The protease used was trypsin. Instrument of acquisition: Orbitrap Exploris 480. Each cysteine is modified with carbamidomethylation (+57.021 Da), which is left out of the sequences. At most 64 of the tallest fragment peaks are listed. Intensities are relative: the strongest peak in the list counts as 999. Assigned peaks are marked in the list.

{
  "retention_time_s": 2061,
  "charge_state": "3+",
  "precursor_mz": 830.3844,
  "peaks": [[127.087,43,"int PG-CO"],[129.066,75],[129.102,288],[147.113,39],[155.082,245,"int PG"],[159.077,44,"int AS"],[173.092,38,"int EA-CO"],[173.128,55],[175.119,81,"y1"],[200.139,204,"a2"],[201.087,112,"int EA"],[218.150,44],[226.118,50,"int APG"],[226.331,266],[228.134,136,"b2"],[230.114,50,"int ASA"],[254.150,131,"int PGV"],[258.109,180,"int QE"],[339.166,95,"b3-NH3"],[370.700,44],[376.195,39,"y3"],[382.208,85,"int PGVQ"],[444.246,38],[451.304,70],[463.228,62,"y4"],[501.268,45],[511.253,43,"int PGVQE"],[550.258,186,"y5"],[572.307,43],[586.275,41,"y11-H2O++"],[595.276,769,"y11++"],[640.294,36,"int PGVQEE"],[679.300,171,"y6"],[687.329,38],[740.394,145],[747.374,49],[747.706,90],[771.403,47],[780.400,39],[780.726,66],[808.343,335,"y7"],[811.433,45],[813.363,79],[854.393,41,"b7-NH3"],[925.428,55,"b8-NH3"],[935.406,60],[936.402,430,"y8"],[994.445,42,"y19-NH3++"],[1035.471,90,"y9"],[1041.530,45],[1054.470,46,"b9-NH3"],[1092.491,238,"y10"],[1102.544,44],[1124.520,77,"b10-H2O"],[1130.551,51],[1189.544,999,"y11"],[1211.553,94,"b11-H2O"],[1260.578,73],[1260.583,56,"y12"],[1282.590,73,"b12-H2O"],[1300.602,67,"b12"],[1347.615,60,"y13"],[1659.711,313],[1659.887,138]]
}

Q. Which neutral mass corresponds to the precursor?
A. Neutral mass = 3 × (m/z − 1.00728) = 2488.131 Da.

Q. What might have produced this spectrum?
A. QVQEEKEAEASAPGVQEESSSNR, almost certain

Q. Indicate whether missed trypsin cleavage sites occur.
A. The count is 1, after K6.

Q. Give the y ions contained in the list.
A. y1, y3, y4, y5, y6, y7, y8, y9, y10, y11, y12 and y13.